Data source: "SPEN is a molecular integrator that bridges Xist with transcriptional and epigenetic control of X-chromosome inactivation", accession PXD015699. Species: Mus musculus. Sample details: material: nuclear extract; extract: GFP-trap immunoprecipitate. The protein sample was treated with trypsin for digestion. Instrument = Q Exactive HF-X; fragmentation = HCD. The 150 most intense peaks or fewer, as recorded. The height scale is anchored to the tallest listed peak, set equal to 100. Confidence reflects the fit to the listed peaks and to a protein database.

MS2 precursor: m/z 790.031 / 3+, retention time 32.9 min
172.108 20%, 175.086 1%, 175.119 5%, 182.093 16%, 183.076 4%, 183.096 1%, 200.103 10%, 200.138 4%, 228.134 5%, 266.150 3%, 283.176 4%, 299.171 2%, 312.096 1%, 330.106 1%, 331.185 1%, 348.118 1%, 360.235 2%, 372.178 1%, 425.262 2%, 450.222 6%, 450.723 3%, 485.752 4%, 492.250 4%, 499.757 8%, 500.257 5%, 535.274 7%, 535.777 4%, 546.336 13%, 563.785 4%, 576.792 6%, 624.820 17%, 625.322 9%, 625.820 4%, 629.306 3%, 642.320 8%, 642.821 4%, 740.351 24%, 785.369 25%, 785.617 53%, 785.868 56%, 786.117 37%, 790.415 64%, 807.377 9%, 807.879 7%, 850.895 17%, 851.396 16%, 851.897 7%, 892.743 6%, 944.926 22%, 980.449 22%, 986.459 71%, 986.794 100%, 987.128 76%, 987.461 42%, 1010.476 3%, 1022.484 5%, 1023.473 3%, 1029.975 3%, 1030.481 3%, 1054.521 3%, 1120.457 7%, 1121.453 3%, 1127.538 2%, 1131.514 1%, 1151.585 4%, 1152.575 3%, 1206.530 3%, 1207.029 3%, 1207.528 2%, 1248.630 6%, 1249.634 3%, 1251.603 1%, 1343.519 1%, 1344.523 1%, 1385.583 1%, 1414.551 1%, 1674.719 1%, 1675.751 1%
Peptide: NLAPHHAS[Phospho]PDPPAPTSASDLHR
Match probability: 75%
Measured neutral mass: 2367.071 Da
Identified fragments: {"175.119": "y1", "425.262": "y3", "492.250": "y9++", "1054.521": "y10", "1151.585": "y11", "1248.630": "y12", "624.820": "y12++", "228.134": "b2", "299.171": "b3", "1120.457": "b10", "1022.484": "b10-H3PO4", "200.138": "a2", "266.150": "int PPA", "372.178": "int PHH", "625.322": "y12++ isotope", "625.820": "y12++ 2nd isotope", "1121.453": "b10 isotope", "1249.634": "y12 isotope"}